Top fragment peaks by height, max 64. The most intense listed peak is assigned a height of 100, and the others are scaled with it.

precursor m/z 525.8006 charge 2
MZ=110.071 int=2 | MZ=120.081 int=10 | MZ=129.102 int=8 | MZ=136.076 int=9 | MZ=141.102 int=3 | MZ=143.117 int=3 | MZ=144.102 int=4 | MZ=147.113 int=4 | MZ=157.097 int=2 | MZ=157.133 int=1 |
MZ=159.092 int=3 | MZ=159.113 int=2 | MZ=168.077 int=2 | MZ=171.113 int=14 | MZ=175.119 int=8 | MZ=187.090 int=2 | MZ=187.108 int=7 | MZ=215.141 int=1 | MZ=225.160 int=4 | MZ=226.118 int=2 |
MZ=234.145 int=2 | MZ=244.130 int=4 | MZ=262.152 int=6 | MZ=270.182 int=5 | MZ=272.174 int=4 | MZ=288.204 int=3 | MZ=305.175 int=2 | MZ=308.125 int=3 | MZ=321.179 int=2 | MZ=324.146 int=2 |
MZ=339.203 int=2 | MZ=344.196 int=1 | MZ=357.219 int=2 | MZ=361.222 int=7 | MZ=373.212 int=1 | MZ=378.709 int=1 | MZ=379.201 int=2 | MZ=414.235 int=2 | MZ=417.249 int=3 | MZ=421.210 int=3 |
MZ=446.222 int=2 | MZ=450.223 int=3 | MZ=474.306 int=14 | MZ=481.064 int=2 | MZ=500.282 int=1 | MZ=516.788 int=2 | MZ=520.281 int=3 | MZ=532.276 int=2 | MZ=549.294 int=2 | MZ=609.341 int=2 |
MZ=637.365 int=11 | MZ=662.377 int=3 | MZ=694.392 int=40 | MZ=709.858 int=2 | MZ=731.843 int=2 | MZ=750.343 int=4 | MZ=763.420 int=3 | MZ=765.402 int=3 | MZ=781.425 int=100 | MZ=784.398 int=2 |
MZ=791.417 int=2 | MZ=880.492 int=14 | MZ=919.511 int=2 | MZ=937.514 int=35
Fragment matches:
129.102	internal-GV-CO
136.076	imm(Y)
143.117	a2
157.097	internal-GV
159.113	internal-VS-CO
171.113	b2
175.119	y1
187.108	internal-VS
226.118	internal-GVS-H2O
244.130	internal-GVS
262.152	y2
270.182	b3
308.125	internal-SGY
339.203	b4-H2O
344.196	y3-NH3
357.219	b4
361.222	y3
414.235	b5
421.210	internal-SGYL
474.306	y4
637.365	y5
694.392	y6
763.420	y7-H2O
781.425	y7
880.492	y8
919.511	y9-H2O
937.514	y9
Best hit: LGVSGYLVSR (high)
Mods: none; Elemental formula: C47H79N13O14; Error: -0.3 ppm; Bonds covered: 9 of 9; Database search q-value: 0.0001; Protein match: 5'-3' exoribonuclease 1 (XRN1, Q8IZH2); Observed mass: 1049.587 Da; Order not fixed by the main ion series: none

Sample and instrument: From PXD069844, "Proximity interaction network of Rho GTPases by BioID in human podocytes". This one is from Homo sapiens. Sample details: material: immortalized podocytes, streptavidin pulldown; treatment: BioID bait Rac1; genotype: nucleotide-free mutant. Cleaved with trypsin. The spectra were recorded on Orbitrap Fusion.